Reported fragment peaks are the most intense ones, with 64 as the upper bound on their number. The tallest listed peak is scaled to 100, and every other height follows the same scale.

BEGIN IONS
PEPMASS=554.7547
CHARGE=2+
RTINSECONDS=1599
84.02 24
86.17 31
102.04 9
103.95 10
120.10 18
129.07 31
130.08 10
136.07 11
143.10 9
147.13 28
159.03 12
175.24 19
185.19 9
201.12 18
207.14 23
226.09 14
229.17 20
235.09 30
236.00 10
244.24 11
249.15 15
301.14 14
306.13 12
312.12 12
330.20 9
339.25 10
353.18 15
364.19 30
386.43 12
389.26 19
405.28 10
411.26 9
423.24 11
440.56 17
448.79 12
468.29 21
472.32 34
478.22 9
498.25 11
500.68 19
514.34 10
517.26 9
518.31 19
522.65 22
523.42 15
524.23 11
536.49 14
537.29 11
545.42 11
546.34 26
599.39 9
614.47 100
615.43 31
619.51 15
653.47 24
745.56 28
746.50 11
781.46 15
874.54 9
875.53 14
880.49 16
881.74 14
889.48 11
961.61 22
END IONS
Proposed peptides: {"M[+15.9949]SEMPQLEK": "95%"}
Mods: oxidation on M1; Elemental formula: C45H77N11O17S2; Monoisotopic mass: 1107.4940 Da; Explained intensity: 41%; Protein: 60S acidic ribosomal protein P0 (RPP0, A0A125YFP1); Location: 70-78; Protein's organism: Toxoplasma gondii
Peak assignments: 86.17 L/I immonium, 120.10 a1+, 129.07 y1-H2O+, 147.13 y1+, 207.14 a2+, 235.09 b2+, 364.19 b3+, 389.26 y3+, 472.32 y8-H2O++, 517.26 y4+, 614.47 y5+, 615.43 y5+ isotope, 745.56 y6+, 746.50 y6+ isotope, 874.54 y7+, 961.61 y8+

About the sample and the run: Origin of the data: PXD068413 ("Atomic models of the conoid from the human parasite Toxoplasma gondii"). The analysed material came from Toxoplasma gondii. For digestion, trypsin was used. The measurements were made on Orbitrap Eclipse. Fragments were measured at unit resolution, so match them within 0.5 m/z.